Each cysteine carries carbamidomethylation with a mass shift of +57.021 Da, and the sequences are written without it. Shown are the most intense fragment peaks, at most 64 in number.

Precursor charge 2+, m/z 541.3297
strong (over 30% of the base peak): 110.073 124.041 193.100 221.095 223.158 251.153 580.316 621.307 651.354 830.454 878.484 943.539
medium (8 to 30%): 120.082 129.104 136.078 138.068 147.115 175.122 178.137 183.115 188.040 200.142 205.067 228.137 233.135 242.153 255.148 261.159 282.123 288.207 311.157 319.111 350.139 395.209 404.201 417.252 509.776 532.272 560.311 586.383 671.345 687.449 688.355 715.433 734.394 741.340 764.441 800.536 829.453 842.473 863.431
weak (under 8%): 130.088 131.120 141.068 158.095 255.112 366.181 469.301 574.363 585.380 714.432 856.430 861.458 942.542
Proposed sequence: GSHLIGISGIK [90%]
Modified residues: none
Chemical formula: C48H84N14O14
Monoisotopic mass: 1080.6291 Da
Error: +14.5 ppm
Intensity explained: 15%
Cleavages seen: 5 of 10
From protein: tRNA(Ile)-lysidine synthase (tilS, A0AAW9JWH2)
Neutral mass: 1080.645 Da
Stretches of unproven order: G1-S2, G6-I10
Matched peaks: y1 at 147.115, y6 at 574.363, y7 at 687.449, y8 at 800.536, y9 2+ at 469.301, b3 at 282.123, b4 at 395.209, y1-H2O at 129.104, y1-NH3 at 130.088, imm. H at 110.073
Looks chimeric with: GM[Oxidation]NLAYELR [z=2] - y1 at 175.122, b2 at 205.067, y2 at 288.207, b3 at 319.111, y3 at 417.252, y4 at 580.316, y5 at 651.354, y6 at 764.441, y7 at 878.484

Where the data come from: Conditions of this sample: material: bacterial cells; medium: meat simulation medium; time: exponential growth phase. The digest was prepared with trypsin. The instrument was Q Exactive HF-X, and the fragmentation method was HCD.